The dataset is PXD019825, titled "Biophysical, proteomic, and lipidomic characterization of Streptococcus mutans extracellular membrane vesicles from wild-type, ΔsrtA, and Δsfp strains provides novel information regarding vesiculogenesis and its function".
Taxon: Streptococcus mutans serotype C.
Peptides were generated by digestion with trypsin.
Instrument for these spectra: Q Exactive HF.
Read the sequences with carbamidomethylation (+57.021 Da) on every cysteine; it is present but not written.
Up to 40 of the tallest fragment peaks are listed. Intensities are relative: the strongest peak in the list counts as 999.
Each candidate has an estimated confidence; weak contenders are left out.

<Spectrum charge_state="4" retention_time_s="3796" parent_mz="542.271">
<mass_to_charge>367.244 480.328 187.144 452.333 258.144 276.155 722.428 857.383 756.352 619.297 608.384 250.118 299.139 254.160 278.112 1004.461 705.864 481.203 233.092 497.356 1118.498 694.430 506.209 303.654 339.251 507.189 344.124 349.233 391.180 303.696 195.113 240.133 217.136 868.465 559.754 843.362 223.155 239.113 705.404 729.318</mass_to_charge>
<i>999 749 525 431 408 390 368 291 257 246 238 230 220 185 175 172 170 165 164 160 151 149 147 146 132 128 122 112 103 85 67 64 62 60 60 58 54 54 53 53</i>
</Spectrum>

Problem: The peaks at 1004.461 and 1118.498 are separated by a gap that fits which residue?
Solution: Here the gap is 114.037, a match for asparagine (N) with its residue mass of 114.043.

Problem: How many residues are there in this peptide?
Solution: 17 residues long.

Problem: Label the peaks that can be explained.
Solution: y2 276.155; y3 391.180; y4 506.209; y5 619.297; y6 756.352; y7 857.383; y8 1004.461; y9 1118.498; y9²⁺ 559.754; b2 254.160; b3 367.244; b4 480.328; b5 608.384; b6 722.428; b11²⁺ 705.864; y2-H2O 258.144; b3-H2O 349.233; b6-NH3 705.404; b7-NH3 868.465; a3 339.251; a4 452.333; a6 694.430; internal TH 239.113; internal NY-CO 250.118; internal NY 278.112; internal HIDD 481.203

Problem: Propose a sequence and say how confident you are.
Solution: RPLIQNYYNFTHIDDEK (confidence 0.99)

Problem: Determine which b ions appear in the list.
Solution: b2, b3, b4, b5, b6 and b11.